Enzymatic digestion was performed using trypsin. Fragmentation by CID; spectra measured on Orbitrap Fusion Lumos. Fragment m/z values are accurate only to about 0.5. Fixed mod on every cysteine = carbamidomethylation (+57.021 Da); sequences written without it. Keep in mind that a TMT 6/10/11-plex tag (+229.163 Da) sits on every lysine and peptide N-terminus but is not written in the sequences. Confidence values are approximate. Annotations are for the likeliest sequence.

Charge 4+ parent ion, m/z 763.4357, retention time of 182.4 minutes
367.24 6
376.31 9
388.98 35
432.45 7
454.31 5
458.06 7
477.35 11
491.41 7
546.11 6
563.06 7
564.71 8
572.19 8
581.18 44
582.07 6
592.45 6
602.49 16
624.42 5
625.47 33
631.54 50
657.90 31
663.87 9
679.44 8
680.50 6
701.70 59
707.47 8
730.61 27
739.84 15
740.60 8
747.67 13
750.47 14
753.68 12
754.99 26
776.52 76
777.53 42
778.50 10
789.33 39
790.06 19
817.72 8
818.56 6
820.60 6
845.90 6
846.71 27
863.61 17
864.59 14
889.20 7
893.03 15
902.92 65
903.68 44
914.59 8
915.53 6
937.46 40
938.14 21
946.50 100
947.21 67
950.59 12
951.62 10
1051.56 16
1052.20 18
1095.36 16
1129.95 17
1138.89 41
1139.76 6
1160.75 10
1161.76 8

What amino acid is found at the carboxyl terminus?
That is lysine (K).

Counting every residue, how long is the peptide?
Number of residues: 25.

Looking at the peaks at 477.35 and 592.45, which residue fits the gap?
Observed difference: 115.10. Matching residue: aspartate (D). Residue mass: 115.03.

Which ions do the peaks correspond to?
- y(1), 376.31
- y(2), 477.35
- y(3), 592.45
- y(4), 679.44
- y(5), 776.52
- y(5)^2, 388.98
- y(6), 863.61
- y(6)^2, 432.45
- y(7), 950.59
- y(9), 1160.75
- y(10)^2, 624.42
- y(21)^3, 790.06
- b(12)^2, 789.33
- b(13)^2, 817.72
- b(14)^2, 845.90
- b(15)^2, 902.92
- b(16)^2, 946.50
- b(18)^2, 1051.56
- b(2)-H2O, 454.31
- y(5) isotope, 777.53
- y(9) isotope, 1161.76

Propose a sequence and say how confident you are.
ELLVSQHTVQLVGGLSPLSSPSDTK
Reliability: almost certain

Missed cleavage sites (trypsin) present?
It has none.